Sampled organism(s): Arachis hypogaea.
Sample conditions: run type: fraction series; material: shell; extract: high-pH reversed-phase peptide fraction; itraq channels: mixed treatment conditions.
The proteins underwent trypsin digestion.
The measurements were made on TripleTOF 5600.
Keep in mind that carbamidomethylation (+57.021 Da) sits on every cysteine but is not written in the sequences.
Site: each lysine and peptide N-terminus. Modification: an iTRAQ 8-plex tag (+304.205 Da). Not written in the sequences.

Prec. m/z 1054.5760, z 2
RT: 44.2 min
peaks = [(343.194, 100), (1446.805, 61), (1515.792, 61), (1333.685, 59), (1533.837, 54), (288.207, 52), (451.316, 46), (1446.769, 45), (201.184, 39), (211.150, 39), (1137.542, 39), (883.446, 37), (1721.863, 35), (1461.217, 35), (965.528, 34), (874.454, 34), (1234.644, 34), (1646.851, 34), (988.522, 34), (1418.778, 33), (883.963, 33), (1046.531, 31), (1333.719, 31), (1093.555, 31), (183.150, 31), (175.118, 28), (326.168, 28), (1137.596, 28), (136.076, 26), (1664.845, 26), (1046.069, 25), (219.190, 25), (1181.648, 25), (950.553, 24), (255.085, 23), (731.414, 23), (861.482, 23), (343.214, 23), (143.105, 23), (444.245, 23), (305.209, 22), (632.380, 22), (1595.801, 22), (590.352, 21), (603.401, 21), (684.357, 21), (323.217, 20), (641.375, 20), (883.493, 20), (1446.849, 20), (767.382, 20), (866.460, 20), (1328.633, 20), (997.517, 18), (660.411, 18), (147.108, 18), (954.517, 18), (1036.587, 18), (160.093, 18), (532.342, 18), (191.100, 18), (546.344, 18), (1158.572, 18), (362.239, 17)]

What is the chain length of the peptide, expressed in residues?
16 residues in total.

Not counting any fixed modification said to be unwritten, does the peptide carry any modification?
Modifications to report: none.

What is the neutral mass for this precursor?
2107.137 Da, which is the difference m/z − 1.00728 multiplied by 2.

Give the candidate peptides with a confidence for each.
- GIDRDFEPVLSMTPLN (0.99)

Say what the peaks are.
343.194 y3 | 1446.805 b10 | 1515.792 b11-H2O | 1533.837 b11 | 883.446 b13++ | 874.454 b13-H2O++ | 1234.644 b8 | 1646.851 b12-H2O | 988.522 b15++ | 1333.719 b9 | 326.168 y3-NH3 | 1137.596 b7 | 1664.845 b12 | 1046.069 parent-NH3++ | 861.482 b5 | 444.245 y4 | 590.352 b3 | 954.517 y9-NH3 | 362.239 b1

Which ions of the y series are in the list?
y3 and y4.

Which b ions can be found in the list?
b1, b3, b5, b7, b8, b9, b10, b11, b12, b13 and b15.

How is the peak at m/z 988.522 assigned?
m/z 988.522 is labelled b15++, which refers to the first 15 residues (GIDRDFEPVLSMTPL), charge 2+.

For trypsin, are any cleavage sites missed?
The enzyme failed to cut after R4, giving a count of 1.